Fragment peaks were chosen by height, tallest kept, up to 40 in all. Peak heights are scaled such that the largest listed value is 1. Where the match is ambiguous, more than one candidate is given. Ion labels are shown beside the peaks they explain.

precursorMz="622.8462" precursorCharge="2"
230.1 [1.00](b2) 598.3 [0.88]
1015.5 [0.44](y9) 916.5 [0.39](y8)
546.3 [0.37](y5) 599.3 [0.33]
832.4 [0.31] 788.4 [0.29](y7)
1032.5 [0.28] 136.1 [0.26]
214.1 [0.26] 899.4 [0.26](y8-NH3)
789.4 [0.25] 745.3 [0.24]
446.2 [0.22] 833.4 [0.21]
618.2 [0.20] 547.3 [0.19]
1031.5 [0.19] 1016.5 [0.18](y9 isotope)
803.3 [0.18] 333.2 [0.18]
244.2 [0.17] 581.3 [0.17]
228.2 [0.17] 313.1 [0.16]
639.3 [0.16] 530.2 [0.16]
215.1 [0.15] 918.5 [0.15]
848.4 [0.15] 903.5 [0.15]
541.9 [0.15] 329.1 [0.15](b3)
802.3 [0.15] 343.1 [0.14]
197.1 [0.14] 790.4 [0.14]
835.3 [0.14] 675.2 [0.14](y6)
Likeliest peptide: TQVQLEGTQIK 99%
Mods: none; Theoretical neutral mass: 1243.6772 Da; Precursor mass error: +0.5 ppm; Explained intensity: 33%; Backbone bonds with an ion: 5 of 10; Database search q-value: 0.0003; From protein: Glycosyl transferase, group 1 (Tery_1360, Q116A2); Residues: 429-439; Taxon: Trichodesmium erythraeum; Order not fixed by the main ion series: T1-Q2, G7-K11

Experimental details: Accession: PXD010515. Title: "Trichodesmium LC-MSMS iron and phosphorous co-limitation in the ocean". Taxon: Trichodesmium erythraeum IMS101. Experimental condition: strain: IMS101. Digestion was done with trypsin. MS used: Orbitrap Fusion. Fragment tolerance: 0.5 m/z.